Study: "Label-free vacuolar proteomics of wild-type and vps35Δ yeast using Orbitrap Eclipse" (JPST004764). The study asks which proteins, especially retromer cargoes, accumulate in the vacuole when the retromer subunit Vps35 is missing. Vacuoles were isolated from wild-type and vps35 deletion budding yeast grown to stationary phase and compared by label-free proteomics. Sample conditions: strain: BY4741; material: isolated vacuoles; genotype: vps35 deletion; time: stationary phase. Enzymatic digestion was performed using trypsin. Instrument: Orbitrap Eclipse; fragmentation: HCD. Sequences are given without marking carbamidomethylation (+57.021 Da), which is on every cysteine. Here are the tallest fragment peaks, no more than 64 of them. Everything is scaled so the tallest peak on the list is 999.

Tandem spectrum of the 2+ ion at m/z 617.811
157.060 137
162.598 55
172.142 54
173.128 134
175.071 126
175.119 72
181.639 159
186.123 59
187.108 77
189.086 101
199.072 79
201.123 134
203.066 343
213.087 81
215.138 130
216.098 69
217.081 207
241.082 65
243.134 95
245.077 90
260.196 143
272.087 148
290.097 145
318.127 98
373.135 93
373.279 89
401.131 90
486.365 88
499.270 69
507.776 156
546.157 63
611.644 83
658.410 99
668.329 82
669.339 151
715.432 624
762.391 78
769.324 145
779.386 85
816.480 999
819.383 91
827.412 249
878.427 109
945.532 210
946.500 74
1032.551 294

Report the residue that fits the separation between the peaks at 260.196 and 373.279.
The distance between the peaks is 113.083, which fits the residue mass of leucine or isoleucine (L/I), 113.084.

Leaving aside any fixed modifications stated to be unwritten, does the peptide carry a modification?
No reportable modification.

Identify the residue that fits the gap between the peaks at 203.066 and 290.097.
Observed difference: 87.031. Matching residue: serine (S). Residue mass: 87.032.

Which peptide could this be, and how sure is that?
SDSETGGDILLK (very strong, 99%)

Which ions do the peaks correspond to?
- a2, 175.07
- SE-CO internal, 189.09
- SE-H2O internal, 199.07
- b2, 203.07
- TGG internal, 216.10
- SE internal, 217.08
- y2, 260.20
- b3-H2O, 272.09
- b3, 290.10
- SET internal, 318.13
- y3, 373.28
- b4-H2O, 401.13
- y4, 486.37
- y10-H2O^2, 507.78
- y6, 658.41
- y7, 715.43
- y8, 816.48
- y10, 1032.55

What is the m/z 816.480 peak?
The signal at m/z 816.480 is annotated y8: the last 8 residues (TGGDILLK), charge 1+.

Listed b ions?
b2 and b3.

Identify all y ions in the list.
y2, y3, y4, y6, y7, y8 and y10.

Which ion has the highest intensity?
The signal at m/z 816.480 is annotated y8: the last 8 residues (TGGDILLK), charge 1+.